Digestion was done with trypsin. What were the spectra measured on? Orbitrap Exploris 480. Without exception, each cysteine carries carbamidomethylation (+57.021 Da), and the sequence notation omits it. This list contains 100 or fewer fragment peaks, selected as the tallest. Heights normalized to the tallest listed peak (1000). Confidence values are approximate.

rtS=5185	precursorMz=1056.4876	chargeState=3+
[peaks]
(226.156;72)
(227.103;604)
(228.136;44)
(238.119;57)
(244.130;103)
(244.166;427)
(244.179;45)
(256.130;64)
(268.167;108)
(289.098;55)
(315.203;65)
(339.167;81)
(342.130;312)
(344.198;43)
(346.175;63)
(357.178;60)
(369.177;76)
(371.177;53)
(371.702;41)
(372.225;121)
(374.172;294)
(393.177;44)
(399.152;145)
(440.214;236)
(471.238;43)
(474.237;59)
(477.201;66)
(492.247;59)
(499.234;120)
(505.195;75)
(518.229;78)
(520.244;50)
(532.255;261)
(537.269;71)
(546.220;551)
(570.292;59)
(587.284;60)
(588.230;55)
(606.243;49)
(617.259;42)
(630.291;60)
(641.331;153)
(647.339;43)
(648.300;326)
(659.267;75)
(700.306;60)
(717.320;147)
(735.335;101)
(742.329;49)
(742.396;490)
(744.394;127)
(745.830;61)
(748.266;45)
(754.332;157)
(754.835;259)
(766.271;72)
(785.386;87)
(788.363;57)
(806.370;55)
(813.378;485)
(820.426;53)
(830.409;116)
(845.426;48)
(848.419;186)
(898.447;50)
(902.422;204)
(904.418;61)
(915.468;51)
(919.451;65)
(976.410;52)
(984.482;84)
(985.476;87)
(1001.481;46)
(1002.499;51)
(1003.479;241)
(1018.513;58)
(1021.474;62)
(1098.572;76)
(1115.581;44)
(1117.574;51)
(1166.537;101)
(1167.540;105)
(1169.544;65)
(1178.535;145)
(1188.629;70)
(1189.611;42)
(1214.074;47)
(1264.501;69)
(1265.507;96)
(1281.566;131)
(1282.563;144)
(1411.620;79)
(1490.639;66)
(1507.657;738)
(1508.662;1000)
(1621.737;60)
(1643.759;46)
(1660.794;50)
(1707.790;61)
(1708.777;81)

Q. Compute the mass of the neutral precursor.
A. 3166.441 Da = 3 × (m/z − 1.00728).

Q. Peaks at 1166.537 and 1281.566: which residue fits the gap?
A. Difference 115.029, in line with aspartate (D) (residue mass 115.027).

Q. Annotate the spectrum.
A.
* 244.166 = y2
* 315.203 = y3
* 372.225 = y4
* 532.255 = y5
* 742.396 = y7
* 371.702 = y7++
* 902.422 = y8
* 1003.479 = y9
* 1166.537 = y10
* 1281.566 = y11
* 1507.657 = y13
* 754.332 = y13++
* 1707.790 = y15
* 399.152 = b4
* 546.220 = b5
* 813.378 = b8
* 1169.544 = b12
* 1660.794 = b16
* 226.156 = y2-H2O
* 1490.639 = y13-NH3
* 1643.759 = b16-NH3
* 518.229 = a5
* 785.386 = a8
* 238.119 = internal-PGT-H2O
* 256.130 = internal-PGT
* 268.167 = internal-PVA
* 289.098 = internal-CGA
* 342.130 = internal-DPE
* 344.198 = internal-FPV
* 357.178 = internal-PGTT
* 371.177 = internal-CPI
* 374.172 = internal-PEF
* 393.177 = internal-TYQ
* 492.247 = internal-YQSL
* 499.234 = internal-PICGA
* 505.195 = internal-PEDY
* 520.244 = internal-PGTTY
* 570.292 = internal-PEFPV
* 606.243 = internal-PEDYT
* 641.331 = internal-PEFPVA
* 648.300 = internal-PGTTYQ
* 766.271 = internal-PEDYTC
* 754.835 = y13++ isotope
* 1167.540 = y10 isotope
* 1282.563 = y11 isotope
* 1508.662 = y13 isotope

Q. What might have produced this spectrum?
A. GDPEFPVAPGTTYQSLPEDYTCPICGAPK, 0.99

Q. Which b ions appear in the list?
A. b4, b5, b8, b12 and b16.

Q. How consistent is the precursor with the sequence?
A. Expected m/z 1056.4827; deviation +4.6 ppm.

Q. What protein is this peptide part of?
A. Uncharacterized protein (CHLRE_07g315150v5, A8I686), residues 88 to 116.

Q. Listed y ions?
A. y2, y3, y4, y5, y7, y8, y9, y10, y11, y13 and y15.